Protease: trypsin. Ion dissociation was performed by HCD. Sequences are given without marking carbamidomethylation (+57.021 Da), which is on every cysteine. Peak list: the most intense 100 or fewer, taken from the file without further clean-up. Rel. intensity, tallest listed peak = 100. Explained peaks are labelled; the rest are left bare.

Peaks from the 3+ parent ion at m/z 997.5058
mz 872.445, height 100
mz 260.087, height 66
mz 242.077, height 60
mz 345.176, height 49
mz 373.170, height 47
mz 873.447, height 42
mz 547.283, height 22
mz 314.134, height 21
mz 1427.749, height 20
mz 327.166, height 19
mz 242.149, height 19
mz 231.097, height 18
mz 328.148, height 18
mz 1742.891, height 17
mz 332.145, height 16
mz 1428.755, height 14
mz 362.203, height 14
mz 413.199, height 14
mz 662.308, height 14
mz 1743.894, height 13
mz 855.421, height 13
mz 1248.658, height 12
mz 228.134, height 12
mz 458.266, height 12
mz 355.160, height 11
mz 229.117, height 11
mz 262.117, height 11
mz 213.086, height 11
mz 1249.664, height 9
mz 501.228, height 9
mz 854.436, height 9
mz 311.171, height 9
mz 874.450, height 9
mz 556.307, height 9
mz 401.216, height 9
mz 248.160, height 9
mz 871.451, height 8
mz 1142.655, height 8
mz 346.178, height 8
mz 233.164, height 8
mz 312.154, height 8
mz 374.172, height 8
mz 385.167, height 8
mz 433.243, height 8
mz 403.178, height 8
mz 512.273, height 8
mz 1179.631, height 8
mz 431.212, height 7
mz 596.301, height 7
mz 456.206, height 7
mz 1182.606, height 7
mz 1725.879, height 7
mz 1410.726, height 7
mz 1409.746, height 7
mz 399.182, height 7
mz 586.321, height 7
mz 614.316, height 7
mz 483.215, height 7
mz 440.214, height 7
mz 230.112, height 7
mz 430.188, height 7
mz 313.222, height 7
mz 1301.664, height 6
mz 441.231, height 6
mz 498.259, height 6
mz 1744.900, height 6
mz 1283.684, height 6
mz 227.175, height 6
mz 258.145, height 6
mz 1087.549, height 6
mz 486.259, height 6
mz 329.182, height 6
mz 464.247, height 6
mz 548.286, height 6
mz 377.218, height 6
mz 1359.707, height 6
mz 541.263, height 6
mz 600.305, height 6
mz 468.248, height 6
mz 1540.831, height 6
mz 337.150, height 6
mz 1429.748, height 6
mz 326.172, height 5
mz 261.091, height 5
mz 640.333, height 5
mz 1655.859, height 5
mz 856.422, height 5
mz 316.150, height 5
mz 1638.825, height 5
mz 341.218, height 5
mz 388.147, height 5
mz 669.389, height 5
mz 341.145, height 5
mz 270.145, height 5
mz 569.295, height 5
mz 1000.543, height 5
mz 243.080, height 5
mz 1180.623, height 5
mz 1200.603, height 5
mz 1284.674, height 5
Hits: no peptide assigned
Neutral mass: 2989.496 Da